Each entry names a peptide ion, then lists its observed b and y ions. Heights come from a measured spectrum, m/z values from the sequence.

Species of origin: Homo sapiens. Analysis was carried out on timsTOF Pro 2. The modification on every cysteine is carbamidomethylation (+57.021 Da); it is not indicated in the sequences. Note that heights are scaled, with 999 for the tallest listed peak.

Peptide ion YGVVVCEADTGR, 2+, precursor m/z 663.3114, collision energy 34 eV
221.0921 (rel. 176) b_2
320.1605 (rel. 809) b_3
333.1881 (rel. 232) y_3
419.2289 (rel. 556) b_4
448.2150 (rel. 169) y_4
518.2973 (rel. 190) b_5
519.2521 (rel. 478) y_5
648.2947 (rel. 331) y_6
808.3254 (rel. 999) y_7
907.3938 (rel. 992) y_8
993.4346 (rel. 295) b_9
1006.4622 (rel. 549) y_9

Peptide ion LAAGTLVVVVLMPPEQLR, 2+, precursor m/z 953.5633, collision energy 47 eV
256.1656 (rel. 276) b_3
414.2347 (rel. 517) b_5
416.2616 (rel. 184) y_3
527.3188 (rel. 333) b_6
545.3042 (rel. 411) y_4
626.3872 (rel. 156) b_7
642.3569 (rel. 198) y_5
725.4556 (rel. 255) b_8
739.4097 (rel. 999) y_6
824.5240 (rel. 227) b_9
870.4502 (rel. 751) y_7
923.5924 (rel. 71) b_10
983.5342 (rel. 425) y_8
1036.6765 (rel. 71) b_11
1082.6027 (rel. 517) y_9
1167.7170 (rel. 71) b_12
1181.6711 (rel. 638) y_10
1280.7395 (rel. 312) y_11
1379.8079 (rel. 446) y_12

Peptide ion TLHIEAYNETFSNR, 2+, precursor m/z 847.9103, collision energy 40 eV
352.1979 (rel. 999) b_3
376.1939 (rel. 244) y_3
465.2820 (rel. 53) b_4
523.2623 (rel. 177) y_4
594.3246 (rel. 311) b_5
624.3100 (rel. 215) y_5
665.3617 (rel. 129) b_6
753.3526 (rel. 62) y_6
828.4250 (rel. 220) b_7
867.3955 (rel. 115) y_7
942.4680 (rel. 268) b_8
1030.4589 (rel. 416) y_8
1071.5105 (rel. 67) b_9
1101.4960 (rel. 301) y_9
1172.5582 (rel. 53) b_10
1230.5386 (rel. 545) y_10
1343.6227 (rel. 392) y_11
1406.6587 (rel. 48) b_12
1480.6815 (rel. 100) y_12
1593.7656 (rel. 67) y_13

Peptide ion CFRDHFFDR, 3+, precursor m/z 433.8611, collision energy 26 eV
290.1459 (rel. 91) y_2
292.6450 (rel. 386) y_4^2
358.6503 (rel. 159) b_5^2
418.6879 (rel. 295) y_6^2
437.2143 (rel. 674) y_3
464.2075 (rel. 386) b_3
496.7385 (rel. 999) y_7^2
570.2727 (rel. 333) y_8^2
579.2344 (rel. 197) b_4
584.2827 (rel. 628) y_4
716.2933 (rel. 795) b_5
721.3416 (rel. 288) y_5
836.3686 (rel. 83) y_6

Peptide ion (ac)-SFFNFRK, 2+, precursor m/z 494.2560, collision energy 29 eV
303.2139 (rel. 530) y_2
450.2823 (rel. 765) y_3
564.3253 (rel. 999) y_4
711.3937 (rel. 481) y_5
858.4621 (rel. 296) y_6

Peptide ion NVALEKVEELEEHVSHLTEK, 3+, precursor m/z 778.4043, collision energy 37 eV
214.1186 (rel. 470) b_2
285.1557 (rel. 325) b_3
314.1767 (rel. 999) y_5^2
377.2031 (rel. 578) y_3
475.7563 (rel. 734) y_8^2
655.3774 (rel. 120) b_6
661.3409 (rel. 662) y_11^2
714.3781 (rel. 578) y_6
725.8622 (rel. 433) y_12^2
760.8832 (rel. 289) b_13^2
790.3835 (rel. 746) y_13^2
810.4174 (rel. 650) b_14^2
813.4465 (rel. 120) y_7
903.9653 (rel. 891) y_15^2
950.5054 (rel. 132) y_8
968.4866 (rel. 782) y_16^2
979.0049 (rel. 734) b_17^2
1012.5309 (rel. 397) b_9
1029.5287 (rel. 433) b_18^2
1060.5471 (rel. 156) y_18^2
1254.6576 (rel. 289) b_11
1383.7002 (rel. 554) b_12